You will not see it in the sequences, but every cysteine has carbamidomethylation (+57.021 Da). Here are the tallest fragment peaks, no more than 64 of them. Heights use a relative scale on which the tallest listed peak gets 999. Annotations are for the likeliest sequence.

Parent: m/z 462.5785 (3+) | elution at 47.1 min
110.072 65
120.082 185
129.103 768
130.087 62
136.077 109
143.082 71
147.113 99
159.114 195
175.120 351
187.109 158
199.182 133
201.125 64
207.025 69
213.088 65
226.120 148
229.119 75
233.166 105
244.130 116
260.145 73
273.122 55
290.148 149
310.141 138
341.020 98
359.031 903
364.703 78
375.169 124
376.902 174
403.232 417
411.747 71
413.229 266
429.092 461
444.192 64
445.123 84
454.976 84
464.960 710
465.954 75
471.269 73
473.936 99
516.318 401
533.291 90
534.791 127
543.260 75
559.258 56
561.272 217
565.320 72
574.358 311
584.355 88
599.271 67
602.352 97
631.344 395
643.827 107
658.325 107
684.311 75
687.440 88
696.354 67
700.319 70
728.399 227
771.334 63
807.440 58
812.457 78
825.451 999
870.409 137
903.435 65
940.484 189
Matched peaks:
m/z 175.120: y1+ +R
m/z 290.148: y2+ +D
m/z 403.232: y3+ +L
m/z 516.318: y4+ +L
m/z 631.344: y5+ +D
m/z 728.399: y6+ +P
m/z 364.703: y6++
m/z 825.451: y7+ +P
m/z 413.229: y7++
m/z 940.484: y8+ +D
m/z 534.791: y9++ +K
m/z 643.827: y11++ +SM
m/z 187.109: b2+ +VS
m/z 561.272: b5+ +MKD
m/z 658.325: b6+ +P
m/z 870.409: b8+ +PD
m/z 273.122: y2-NH3+
m/z 807.440: y7-H2O+
m/z 543.260: b5-H2O+
m/z 159.114: a2+
m/z 201.125: DL-CO internal
m/z 213.088: DP internal
m/z 229.119: DL internal
m/z 244.130: KD internal
m/z 260.145: MK internal
m/z 310.141: DPP internal
m/z 375.169: MKD internal
ID: VSMKDPPDLLDR
Reliability: 99%
Calculated mass: 1384.7021 Da; Matched intensity: 47%; From protein: Spermatid perinuclear RNA-binding protein (STRBP, Q96SI9); Position in protein: 181-192; Protein's organism: Homo sapiens; Measured neutral mass: 1384.714 Da

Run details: Organism of origin: Homo sapiens. The experiment used HCD for fragmentation.